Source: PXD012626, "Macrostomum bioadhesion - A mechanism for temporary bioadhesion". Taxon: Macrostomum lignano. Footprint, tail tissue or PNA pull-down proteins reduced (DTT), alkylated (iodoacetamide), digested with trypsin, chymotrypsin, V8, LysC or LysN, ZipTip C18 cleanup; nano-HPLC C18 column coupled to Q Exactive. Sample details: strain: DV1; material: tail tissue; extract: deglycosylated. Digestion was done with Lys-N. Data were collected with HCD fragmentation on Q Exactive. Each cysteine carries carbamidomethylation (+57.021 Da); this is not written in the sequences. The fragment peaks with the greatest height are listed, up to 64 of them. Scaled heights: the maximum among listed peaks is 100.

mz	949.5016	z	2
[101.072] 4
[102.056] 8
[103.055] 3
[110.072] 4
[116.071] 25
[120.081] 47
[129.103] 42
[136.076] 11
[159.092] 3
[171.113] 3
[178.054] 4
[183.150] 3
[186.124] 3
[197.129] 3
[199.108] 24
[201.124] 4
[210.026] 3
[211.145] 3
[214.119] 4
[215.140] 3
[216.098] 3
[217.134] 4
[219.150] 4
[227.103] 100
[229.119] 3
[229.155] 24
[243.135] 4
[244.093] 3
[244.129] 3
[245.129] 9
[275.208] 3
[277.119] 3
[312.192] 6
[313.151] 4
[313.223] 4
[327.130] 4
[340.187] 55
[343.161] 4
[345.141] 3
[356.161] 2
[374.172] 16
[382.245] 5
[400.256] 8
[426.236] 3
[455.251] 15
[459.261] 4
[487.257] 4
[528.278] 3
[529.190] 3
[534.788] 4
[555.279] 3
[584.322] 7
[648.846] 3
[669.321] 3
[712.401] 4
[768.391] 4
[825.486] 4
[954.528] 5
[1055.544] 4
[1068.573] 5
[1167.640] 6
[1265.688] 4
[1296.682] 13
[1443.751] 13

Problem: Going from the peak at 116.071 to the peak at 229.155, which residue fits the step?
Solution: They sit 113.084 apart, and that matches leucine or isoleucine (L/I) (residue mass 113.084).

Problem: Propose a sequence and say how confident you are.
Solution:
#1 KALSPSQLENVEFPELP: 99%

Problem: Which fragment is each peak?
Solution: [(227.103, "int. PE"), (340.187, "y3-H2O"), (120.081, "immonium F"), (116.071, "y1"), (229.155, "y2"), (199.108, "int. PE-CO"), (374.172, "int. EFP"), (455.251, "y4"), (1443.751, "b13"), (1296.682, "b12"), (245.129, "int. FP"), (400.256, "b4"), (102.056, "immonium E"), (584.322, "b11++"), (1167.640, "b11"), (1068.573, "b10"), (382.245, "b4-H2O"), (954.528, "b9"), (534.788, "b10++"), (243.135, "int. LE"), (101.072, "immonium Q"), (712.401, "b7"), (313.223, "b3"), (313.151, "int. PSQ"), (343.161, "int. ENV"), (825.486, "b8"), (217.134, "int. FP-CO"), (201.124, "int. LS"), (487.257, "int. FPEL"), (214.119, "int. NV"), (555.279, "int. PSQLE"), (669.321, "int. PSQLEN"), (648.846, "b12++"), (215.140, "int. LE-CO"), (426.236, "int. PSQL"), (277.119, "int. EF"), (229.119, "int. VE"), (216.098, "int. SQ"), (244.093, "int. EN"), (211.145, "y2-H2O"), (186.124, "int. NV-CO"), (356.161, "int. EFP-H2O")]

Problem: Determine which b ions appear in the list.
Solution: b3, b4, b7, b8, b9, b10, b11, b12 and b13.

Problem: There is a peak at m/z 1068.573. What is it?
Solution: The peak at m/z 1068.573 is assigned to b10, which represents the first 10 residues (KALSPSQLEN), charge 1+.

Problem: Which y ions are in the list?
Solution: y1, y2 and y4.